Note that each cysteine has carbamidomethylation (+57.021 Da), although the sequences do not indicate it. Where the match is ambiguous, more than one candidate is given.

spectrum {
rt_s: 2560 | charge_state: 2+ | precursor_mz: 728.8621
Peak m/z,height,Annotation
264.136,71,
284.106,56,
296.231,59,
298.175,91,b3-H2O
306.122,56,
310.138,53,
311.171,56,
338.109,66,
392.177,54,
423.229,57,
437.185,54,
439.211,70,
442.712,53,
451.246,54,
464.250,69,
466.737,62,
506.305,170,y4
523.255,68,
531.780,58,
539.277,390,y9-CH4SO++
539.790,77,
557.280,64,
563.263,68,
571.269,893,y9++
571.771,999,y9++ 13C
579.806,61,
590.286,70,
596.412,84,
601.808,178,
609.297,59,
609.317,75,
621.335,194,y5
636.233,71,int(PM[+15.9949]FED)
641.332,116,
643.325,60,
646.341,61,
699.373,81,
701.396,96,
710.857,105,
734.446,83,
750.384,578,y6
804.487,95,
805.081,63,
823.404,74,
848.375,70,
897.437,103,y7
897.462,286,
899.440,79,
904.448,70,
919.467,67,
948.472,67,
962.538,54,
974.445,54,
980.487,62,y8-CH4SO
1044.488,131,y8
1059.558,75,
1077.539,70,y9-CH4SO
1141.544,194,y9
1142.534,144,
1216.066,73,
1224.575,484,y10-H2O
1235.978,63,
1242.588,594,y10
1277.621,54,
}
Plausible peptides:
#1 LTTPM[+15.9949]FEDLFAR (0.99)
Monoisotopic mass: 1455.7068 Da | Precursor error: +2.0 ppm | Share of listed intensity explained: 57% | Organism: Caulobacter vibrioides | Order not shown by the fragments: L1-T2, L9-R12

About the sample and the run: The sample is from Caulobacter vibrioides NA1000. Sample conditions: strain: NA1000; material: whole cells. Protease used: trypsin. MS used: timsTOF Pro.